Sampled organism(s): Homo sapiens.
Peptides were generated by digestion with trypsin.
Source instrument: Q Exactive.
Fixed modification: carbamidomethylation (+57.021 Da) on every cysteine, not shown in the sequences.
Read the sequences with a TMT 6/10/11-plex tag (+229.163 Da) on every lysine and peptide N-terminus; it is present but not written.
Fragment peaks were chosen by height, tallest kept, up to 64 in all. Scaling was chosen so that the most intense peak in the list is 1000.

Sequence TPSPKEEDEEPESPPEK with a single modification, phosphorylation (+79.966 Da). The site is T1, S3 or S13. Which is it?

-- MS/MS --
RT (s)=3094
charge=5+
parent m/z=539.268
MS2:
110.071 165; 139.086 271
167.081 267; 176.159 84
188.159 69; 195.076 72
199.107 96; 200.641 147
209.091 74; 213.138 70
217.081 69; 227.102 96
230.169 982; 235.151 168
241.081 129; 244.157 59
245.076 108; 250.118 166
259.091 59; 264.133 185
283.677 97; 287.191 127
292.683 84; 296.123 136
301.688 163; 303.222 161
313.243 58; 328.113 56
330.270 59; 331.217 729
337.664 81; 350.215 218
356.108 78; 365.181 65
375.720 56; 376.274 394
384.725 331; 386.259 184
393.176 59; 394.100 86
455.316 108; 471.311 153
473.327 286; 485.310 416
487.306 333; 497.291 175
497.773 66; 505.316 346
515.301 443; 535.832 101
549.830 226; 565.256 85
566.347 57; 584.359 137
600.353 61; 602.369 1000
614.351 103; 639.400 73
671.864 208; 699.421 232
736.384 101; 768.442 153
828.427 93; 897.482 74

Checked against b5^2+ at 485.310, b3 at 515.301 and b6^2+ at 549.830: S13 fits, no fit for S3. A fit to b1 at 331.217, b5^2+ at 485.310 and b3 at 515.301 is obtained with S13 and not with T1. The site is S13, and the peptide is written TPSPKEEDEEPES[Phospho]PPEK.

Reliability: 99%
Matched peaks: 199.107 [int. EP-CO], 209.091 [int. EP-H2O], 217.081 [int. ED-CO], 227.102 [int. EP], 230.169 [cleaved tag], 241.081 [int. EE-H2O], 244.157 [y2-H2O^2+], 245.076 [int. ED], 259.091 [int. EE], 292.683 [y3-H2O^2+], 301.688 [y3^2+], 303.222 [a1], 331.217 [b1], 350.215 [y4^2+], 376.274 [y1], 384.725 [y5-H3PO4^2+], 394.100 [int. PES[Phospho]], 455.316 [int. PK], 485.310 [b5^2+], 487.306 [a3], 497.291 [b3-H2O], 497.773 [y7-H3PO4^2+], 505.316 [y2], 515.301 [b3], 549.830 [b6^2+], 584.359 [y3-H2O], 602.369 [y3], 614.351 [b7^2+], 639.400 [int. PSPK], 671.864 [b8^2+], 699.421 [y4], 736.384 [b9^2+], 768.442 [y5-H3PO4], 828.427 [int. PKEED], 897.482 [y6-H3PO4]